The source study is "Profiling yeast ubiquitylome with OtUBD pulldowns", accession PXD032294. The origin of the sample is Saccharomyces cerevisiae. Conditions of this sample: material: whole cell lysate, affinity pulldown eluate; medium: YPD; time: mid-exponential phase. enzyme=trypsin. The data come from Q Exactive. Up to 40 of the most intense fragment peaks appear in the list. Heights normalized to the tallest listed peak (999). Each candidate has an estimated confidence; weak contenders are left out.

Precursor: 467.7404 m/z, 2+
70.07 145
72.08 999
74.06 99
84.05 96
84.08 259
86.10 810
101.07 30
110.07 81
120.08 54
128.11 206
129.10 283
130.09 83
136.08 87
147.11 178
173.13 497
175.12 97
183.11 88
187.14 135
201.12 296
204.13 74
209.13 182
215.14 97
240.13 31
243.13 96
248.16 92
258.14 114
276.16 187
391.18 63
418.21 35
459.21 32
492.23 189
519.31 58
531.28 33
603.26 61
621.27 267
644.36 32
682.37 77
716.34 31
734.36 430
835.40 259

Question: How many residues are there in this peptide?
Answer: 8 amino acid residues.

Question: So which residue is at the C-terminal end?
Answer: K = lysine.

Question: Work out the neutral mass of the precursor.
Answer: 933.466 Da, found by subtracting 1.00728 from the m/z and multiplying the difference by 2.

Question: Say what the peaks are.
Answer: 72.08 immonium V; 74.06 immonium T; 84.05 immonium E-H2O; 84.08 immonium K-NH3; 86.10 immonium L/I; 129.10 y1-H2O; 130.09 y1-NH3; 147.11 y1; 173.13 a2; 183.11 b2-H2O; 187.14 internal TL-CO; 201.12 b2; 215.14 internal TL; 243.13 internal LE; 258.14 y2-H2O; 276.16 y2; 391.18 y3; 418.21 y7²⁺; 459.21 internal LETD; 492.23 y4; 603.26 y5-H2O; 621.27 y5; 716.34 y6-H2O; 734.36 y6; 835.40 y7

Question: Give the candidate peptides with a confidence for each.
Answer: VTLETDEK [confident]